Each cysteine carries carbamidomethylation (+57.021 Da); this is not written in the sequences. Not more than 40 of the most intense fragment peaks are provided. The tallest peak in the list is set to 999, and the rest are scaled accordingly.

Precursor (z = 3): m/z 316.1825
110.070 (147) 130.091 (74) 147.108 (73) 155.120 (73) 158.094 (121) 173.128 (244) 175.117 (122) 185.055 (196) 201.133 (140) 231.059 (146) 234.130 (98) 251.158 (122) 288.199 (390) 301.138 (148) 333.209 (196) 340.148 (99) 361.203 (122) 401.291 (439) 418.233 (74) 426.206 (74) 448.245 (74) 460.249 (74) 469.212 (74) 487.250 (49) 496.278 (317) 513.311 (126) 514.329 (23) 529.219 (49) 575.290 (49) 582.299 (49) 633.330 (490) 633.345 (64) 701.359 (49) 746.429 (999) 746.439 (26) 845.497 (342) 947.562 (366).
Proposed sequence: TVIHYSVK
Posterior probability: 99%
Share of listed intensity explained: 46%
Neutral mass: 945.526 Da
Residues the ladder does not order: none
Interpreted peaks:
110.070 (147)[immonium H] 130.091 (74)[y1-NH3] 147.108 (73)[y1] 155.120 (73)[unknown] 158.094 (121)[unknown] 173.128 (244)[a2] 175.117 (122)[unknown] 185.055 (196)[unknown] 201.133 (140)[unknown] 231.059 (146)[unknown] 234.130 (98)[unknown] 251.158 (122)[unknown] 288.199 (390)[unknown] 301.138 (148)[unknown] 333.209 (196)[y3] 340.148 (99)[unknown] 361.203 (122)[unknown] 401.291 (439)[unknown] 418.233 (74)[unknown] 426.206 (74)[unknown] 448.245 (74)[unknown] 460.249 (74)[unknown] 469.212 (74)[unknown] 487.250 (49)[unknown] 496.278 (317)[y4] 513.311 (126)[unknown] 514.329 (23)[unknown] 529.219 (49)[unknown] 575.290 (49)[unknown] 582.299 (49)[unknown] 633.330 (490)[y5] 633.345 (64)[unknown] 701.359 (49)[b6] 746.429 (999)[y6] 746.439 (26)[unknown] 845.497 (342)[y7] 947.562 (366)[unknown].

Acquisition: Digest: trypsin.